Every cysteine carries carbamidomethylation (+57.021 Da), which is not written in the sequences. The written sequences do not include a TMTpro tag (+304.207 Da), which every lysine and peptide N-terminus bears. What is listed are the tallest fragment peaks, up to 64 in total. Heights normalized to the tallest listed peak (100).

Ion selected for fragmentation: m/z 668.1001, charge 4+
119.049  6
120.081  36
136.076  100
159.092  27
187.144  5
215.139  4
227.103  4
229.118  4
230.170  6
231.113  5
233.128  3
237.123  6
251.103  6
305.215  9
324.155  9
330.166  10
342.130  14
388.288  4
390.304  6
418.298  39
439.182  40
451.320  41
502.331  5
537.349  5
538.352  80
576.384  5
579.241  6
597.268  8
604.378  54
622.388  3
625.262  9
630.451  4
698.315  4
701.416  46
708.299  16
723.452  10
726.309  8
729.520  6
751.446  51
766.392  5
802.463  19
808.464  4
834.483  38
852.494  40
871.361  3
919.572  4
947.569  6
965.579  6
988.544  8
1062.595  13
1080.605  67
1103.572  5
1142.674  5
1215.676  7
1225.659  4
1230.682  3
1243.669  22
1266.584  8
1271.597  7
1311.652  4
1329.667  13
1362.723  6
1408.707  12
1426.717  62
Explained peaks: {"Imm-Y": 136.076, "y2": 538.352, "b6": 1080.605, "y9": 1426.717, "b2": 604.378, "b3": 751.446, "y3": 701.416, "y1": 451.320, "PPED internal": 439.182, "b4": 852.494, "b1": 418.298, "b4-H2O": 834.483, "Imm-F": 120.081, "Imm-W": 159.092, "b7": 1243.669, "y4": 802.463, "PED internal": 342.130, "y8": 1329.667, "b6-H2O": 1062.595, "y9-H2O": 1408.707, "TLD internal": 330.166, "a3": 723.452, "tag ion": 305.215, "PPEDW internal": 625.262, "PPE internal": 324.155, "PPEDWT internal": 726.309, "y5": 988.544, "a7": 1215.676, "a1": 390.304, "b5-H2O": 947.569, "b5": 965.579, "YS internal": 251.103, "y6": 1103.572, "a2": 576.384, "TL-CO internal": 187.144, "PE internal": 227.103, "y8-H2O": 1311.652, "TL internal": 215.139, "LD internal": 229.118, "b7-H2O": 1225.659}
Sequences that fit:
- LWFTLDYPPEDWTYSK - 0.99
Mods: only the fixed ones
Molecular formula: C117[13C]14H183N21[15N]4O34
Calculated monoisotopic mass: 2668.3710 Da
Cleavages seen: 14 of 15
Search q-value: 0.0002
Source protein: NADH-cytochrome b5 reductase 1 (Cyb5r1, Q5EB81)
Protein's organism: Rattus norvegicus

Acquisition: In terms of species, the sample is from Rattus norvegicus. Recorded for this sample: material: hippocampus; time: young adult (8 weeks old at start); tmt mix: ethanol gavage and water gavage rats; fraction: 13. Digested with trypsin. Measured on Q Exactive HF.